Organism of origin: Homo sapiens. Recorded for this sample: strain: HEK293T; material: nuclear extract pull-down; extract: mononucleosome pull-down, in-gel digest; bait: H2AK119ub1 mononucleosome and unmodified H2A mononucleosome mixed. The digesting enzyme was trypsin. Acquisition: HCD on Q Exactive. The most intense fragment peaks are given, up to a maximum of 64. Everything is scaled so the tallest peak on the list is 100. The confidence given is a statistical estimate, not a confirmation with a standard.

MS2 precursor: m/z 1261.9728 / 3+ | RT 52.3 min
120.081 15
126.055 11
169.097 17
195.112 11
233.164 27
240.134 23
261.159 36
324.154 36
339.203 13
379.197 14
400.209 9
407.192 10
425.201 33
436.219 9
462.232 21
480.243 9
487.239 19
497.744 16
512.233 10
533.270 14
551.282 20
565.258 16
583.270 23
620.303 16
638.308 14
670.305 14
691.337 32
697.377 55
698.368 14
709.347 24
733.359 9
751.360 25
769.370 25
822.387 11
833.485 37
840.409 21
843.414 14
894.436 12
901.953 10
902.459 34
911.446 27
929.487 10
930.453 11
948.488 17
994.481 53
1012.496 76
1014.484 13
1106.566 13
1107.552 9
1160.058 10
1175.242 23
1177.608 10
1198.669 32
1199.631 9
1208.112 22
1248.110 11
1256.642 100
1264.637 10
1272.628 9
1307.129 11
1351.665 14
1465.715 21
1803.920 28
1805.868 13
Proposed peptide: IFPPETSASVAATPPPSTASAPAAVNSSASADK[Label:13C(6)15N(2)]PLSNMK[Label:13C(6)15N(2)] (confidence 90%)
Mods: a heavy SILAC label on K33 and a heavy SILAC label on K39
Monoisotopic mass: 3782.9008 Da
Bonds covered: 16 of 38
Source protein: Poly [ADP-ribose] polymerase 1 (PARP1, P09874)
Position in protein: 356-394
Organism: Homo sapiens
Observed mass: 3782.897 Da
What each peak is:
y(26)++ 1256.642
y(6) 697.377
y(7) 833.485
b(2) 261.159
internal PPE 324.154
y(18)++ 902.459
internal PPET 425.201
y(18) 1803.920
a(2) 233.164
internal APA 240.134
y(37)+++ 1175.242
internal PPETSA 583.270
y(25)++ 1208.112
y(14) 1465.715
internal PPPSTA 551.282
y(4) 487.239
immonium F 120.081
internal PPPS 379.197
y(13) 1351.665
b(8) 843.414
y(10) 1106.566
internal PAAV 339.203
y(26)-NH3++ 1248.110
b(9) 930.453
y(27)++ 1307.129
y(12) 1264.637
y(19)-NH3++ 929.487
y(11) 1177.608
internal PPETS 512.233
y(14)++ 733.359
internal PPPST 480.243
b(13) 1272.628
y(3) 400.209